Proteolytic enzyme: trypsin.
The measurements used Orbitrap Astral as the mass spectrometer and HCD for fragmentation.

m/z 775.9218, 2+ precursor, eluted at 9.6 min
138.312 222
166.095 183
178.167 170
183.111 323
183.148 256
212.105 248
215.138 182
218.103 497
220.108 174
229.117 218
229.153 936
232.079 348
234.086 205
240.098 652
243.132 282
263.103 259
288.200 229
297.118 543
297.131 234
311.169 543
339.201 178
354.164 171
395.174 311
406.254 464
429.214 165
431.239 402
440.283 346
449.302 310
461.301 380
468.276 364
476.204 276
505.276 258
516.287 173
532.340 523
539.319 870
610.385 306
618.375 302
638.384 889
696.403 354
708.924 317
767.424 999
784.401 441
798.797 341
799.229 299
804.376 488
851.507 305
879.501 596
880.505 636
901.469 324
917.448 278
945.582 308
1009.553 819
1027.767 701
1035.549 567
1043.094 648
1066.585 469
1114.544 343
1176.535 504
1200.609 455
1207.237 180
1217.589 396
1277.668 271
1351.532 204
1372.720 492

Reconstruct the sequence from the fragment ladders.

The precursor m/z of 775.9218 at charge 2+ translates to a neutral mass of 1549.829 Da.

b-ion series, N-terminus onward, starting at 1.007 (a proton):
b1 468.276: +467.269 = Y with the terminal +304.21
b2 539.319: +71.043 = A
b3 638.384: +99.065 = V
b4 767.424: +129.040 = E
b5 880.505: +113.081 = L/I
b6 1009.553: +129.048 = E
b7 1066.585: +57.032 = G
Last b ion to whole peptide (MH+, less water): 466.24 = a stretch of undetermined residues

These steps get as far as (tmtpro)-YAVELEG[gap 466.24], leaving the gaps open. L is written for L/I.

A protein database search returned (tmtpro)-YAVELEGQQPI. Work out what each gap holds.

Gap 466.24 -> QQPI (466.254)
The whole peptide comes to 1549.831 Da, against 1549.829 measured.

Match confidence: 0.99
Peak identities: b(4) = 767.42; y(2) = 229.15; b(3) = 638.38; b(2) = 539.32; b(6) = 1009.55; b(5) = 880.51; b(7) = 1066.59; b(1) = 468.28; a(1) = 440.28; a(3) = 610.39; y(3)-H2O = 339.20